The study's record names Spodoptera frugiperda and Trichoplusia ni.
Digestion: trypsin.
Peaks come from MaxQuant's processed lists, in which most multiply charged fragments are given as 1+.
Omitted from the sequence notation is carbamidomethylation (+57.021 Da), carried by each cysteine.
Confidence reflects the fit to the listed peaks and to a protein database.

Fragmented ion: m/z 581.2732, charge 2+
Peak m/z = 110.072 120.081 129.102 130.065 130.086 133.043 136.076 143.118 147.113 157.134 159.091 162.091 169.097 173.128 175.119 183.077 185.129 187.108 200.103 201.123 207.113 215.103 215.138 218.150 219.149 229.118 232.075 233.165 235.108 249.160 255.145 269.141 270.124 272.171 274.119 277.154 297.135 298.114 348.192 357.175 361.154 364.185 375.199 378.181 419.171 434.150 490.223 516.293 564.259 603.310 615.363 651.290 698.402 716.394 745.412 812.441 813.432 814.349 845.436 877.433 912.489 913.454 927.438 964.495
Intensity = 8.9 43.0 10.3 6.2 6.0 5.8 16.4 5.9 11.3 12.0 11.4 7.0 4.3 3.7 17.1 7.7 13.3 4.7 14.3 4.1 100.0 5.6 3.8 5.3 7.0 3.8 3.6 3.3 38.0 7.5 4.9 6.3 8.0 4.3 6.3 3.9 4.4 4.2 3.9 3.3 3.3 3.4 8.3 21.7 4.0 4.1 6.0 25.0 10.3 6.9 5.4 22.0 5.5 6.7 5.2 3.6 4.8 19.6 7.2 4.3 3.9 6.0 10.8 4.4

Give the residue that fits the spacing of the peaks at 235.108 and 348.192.
The spacing of 113.084 matches leucine or isoleucine (L/I), whose residue mass is 113.084.

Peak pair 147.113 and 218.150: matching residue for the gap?
The residue mass of alanine (A) is 71.037, which matches the gap of 71.037.

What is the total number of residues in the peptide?
Peptide length = 9 residues.

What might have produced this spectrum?
SFLYSWCAK [near certain, 99%]

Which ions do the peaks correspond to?
147.113  y1
218.150  y2
378.181  y3
564.259  y4
651.290  y5
814.349  y6
927.438  y7
235.108  b2
348.192  b3
129.102  y1-H2O
130.086  y1-NH3
201.123  y2-NH3
361.154  y3-NH3
274.119  y4-NH3++
207.113  a2
232.075  int(CA)
249.160  int(LY-CO)
277.154  int(LY)
364.185  int(LYS)
434.150  int(SWC)
120.081  imm F
133.043  imm C(cam)
136.076  imm Y
159.091  imm W

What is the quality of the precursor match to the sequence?
The calculated m/z is 581.2735, so the error is -0.5 ppm.

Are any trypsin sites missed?
Zero missed sites.